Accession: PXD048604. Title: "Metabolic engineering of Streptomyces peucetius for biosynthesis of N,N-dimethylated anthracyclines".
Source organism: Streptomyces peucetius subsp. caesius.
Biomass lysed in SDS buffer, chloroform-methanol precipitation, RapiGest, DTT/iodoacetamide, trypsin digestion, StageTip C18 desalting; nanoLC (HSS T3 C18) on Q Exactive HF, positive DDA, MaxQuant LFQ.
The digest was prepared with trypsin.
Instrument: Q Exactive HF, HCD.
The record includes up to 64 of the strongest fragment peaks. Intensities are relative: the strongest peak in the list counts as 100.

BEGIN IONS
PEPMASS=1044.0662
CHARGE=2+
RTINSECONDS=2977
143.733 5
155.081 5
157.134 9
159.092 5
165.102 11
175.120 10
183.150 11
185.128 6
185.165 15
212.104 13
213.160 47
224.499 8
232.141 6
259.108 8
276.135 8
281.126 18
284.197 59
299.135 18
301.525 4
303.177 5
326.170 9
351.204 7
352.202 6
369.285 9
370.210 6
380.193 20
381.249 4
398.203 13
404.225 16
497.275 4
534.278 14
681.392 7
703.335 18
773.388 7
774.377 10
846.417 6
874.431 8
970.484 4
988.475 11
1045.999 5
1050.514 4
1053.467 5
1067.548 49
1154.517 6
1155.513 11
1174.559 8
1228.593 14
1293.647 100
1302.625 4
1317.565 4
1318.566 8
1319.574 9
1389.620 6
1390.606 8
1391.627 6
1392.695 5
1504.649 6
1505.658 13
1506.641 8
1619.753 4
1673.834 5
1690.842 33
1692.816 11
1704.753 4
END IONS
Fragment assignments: y1 +R 175.12, y2 +G 232.14, y3 +A 303.18, y4 +T 404.23, y7 +PSD 703.34, y8 +A 774.38, y11 +PPV 1067.55, y11++ 534.28, y13 +PE 1293.65, y17 1690.84, b2 +VL 213.16, b3 +A 284.20, y11-NH3 1050.51, a2 185.17, int LA-CO 157.13, int LA 185.13, int PN 212.10, int PNS-H2O 281.13, int PNS 299.14, int VPE 326.17, int PNSV 398.20
Leading candidate: VLAIPNSVPEPPVAPSDTAGR, 99%
PTMs: none
Chemical formula: C92H151N25O30
Bond coverage: 11 of 20
Source protein: D-inositol 3-phosphate glycosyltransferase (OGH68_11795, A0ABY6I8C1)
Observed mass: 2086.118 Da